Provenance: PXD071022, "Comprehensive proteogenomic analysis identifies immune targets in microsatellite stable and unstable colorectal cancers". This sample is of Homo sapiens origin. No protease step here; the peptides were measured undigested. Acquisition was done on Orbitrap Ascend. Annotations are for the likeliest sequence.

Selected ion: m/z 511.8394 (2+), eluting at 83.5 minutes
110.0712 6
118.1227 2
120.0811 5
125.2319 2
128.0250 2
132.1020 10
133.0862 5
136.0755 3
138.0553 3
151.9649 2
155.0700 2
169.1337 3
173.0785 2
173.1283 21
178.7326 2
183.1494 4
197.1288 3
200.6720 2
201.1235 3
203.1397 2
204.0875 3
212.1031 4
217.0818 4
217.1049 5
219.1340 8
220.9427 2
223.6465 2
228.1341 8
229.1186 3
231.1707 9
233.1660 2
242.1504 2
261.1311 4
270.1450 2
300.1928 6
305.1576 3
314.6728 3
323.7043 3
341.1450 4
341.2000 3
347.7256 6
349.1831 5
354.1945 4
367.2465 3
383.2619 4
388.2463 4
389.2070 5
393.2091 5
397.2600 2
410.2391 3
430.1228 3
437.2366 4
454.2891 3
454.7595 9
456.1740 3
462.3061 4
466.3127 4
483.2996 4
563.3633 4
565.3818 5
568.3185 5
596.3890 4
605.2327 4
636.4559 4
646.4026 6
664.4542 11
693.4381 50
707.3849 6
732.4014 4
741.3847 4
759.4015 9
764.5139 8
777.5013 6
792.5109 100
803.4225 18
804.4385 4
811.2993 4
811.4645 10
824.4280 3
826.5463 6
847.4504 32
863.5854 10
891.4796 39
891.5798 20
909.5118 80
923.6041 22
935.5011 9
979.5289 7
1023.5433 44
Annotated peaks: 132.1020: y(1) +L, 231.1707: y(2) +V, 826.5463: y(7), 923.6041: y(8) +P, 462.3061: y(8)++, 197.1288: b(2) +VP, 466.3127: b(4) +IR, 565.3818: b(5) +V, 664.4542: b(6) +V, 792.5109: b(7) +Q, 891.5798: b(8) +V, 388.2463: b(7)-NH3++, 169.1337: a(2), 636.4559: a(6), 764.5139: a(7), 863.5854: a(8), 367.2465: int PIR, 693.4381: int PIRVVQ
Interpretation: VPIRVVQVL, near certain
Modifications: none
Chemical formula: C48H87N13O11
Precursor mass error: -0.5 ppm
Bond coverage: 7 of 8
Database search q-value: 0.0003
Taxon: Homo sapiens
Observed mass: 1021.664 Da